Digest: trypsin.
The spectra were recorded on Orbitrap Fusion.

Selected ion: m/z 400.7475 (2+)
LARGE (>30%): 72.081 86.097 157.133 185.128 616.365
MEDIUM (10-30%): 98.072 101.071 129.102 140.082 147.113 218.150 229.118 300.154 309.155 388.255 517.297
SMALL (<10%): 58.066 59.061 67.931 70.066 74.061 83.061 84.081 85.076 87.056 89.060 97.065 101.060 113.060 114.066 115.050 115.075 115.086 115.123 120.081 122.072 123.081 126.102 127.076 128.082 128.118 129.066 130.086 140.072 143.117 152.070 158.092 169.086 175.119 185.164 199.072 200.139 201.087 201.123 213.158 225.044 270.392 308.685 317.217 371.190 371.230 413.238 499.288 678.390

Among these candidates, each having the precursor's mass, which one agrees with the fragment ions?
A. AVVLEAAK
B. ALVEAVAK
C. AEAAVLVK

Option B. The b and y ions that match come to 2 for A, 9 for B and 2 for C.

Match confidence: high, 99%
Interpreted peaks: 157.133 -> a2+, 86.097 -> imm(L/I), 72.081 -> imm(V), 185.128 -> b2+, 616.365 -> y6+, 300.154 -> int(VEA), 218.150 -> y2+, 517.297 -> y5+, 388.255 -> y4+, 129.102 -> y1-H2O+, 147.113 -> y1+, 229.118 -> int(VE), 317.217 -> y3+, 185.164 -> int(LV-CO), 84.081 -> imm(K-NH3), 371.230 -> y4-NH3+, 201.123 -> y2-NH3+, 371.190 -> int(EAVA), 130.086 -> y1-NH3+, 200.139 -> y2-H2O+, 201.087 -> int(EA), 213.158 -> int(LV), 308.685 -> y6++, 413.238 -> b4+, 499.288 -> y5-H2O+